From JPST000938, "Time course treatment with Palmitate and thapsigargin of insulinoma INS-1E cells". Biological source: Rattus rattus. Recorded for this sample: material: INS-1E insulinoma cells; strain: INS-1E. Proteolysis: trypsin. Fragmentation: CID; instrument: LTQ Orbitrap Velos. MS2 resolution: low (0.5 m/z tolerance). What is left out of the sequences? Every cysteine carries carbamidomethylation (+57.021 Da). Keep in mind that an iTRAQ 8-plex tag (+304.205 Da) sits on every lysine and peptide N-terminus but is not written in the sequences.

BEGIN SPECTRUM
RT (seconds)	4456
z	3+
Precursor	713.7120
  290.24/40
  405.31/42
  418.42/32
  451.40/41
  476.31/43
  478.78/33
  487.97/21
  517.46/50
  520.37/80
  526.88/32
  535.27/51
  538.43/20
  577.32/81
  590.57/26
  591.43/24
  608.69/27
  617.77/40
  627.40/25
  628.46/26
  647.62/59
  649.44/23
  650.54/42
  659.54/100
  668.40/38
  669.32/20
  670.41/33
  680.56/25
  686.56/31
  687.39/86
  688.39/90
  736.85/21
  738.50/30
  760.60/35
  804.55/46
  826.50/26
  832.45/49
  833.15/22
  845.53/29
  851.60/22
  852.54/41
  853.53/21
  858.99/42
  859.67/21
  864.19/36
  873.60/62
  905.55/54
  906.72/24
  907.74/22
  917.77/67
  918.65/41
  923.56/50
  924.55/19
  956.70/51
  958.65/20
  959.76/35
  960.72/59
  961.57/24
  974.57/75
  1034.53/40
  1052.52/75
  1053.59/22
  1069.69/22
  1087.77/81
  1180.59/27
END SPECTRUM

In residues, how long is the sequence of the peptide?
It contains 16 residues.

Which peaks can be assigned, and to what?
290.24 [y2], 405.31 [y3], 476.31 [y4], 577.32 [y5], 804.55 [y7], 905.55 [y8], 1052.52 [y9], 526.88 [y9^2+], 418.42 [b1], 517.46 [b2], 760.60 [b4], 873.60 [b5], 487.97 [b6^2+], 1087.77 [b7], 668.40 [b9^2+], 832.45 [b12^2+], 956.70 [b6-18], 1069.69 [b7-18], 906.72 [y8 13C], 1053.59 [y9 13C]

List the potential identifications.
IVNELTLM(ox)TVQTADDR
Chance of being right: 99%

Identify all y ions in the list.
y2, y3, y4, y5, y7, y8 and y9.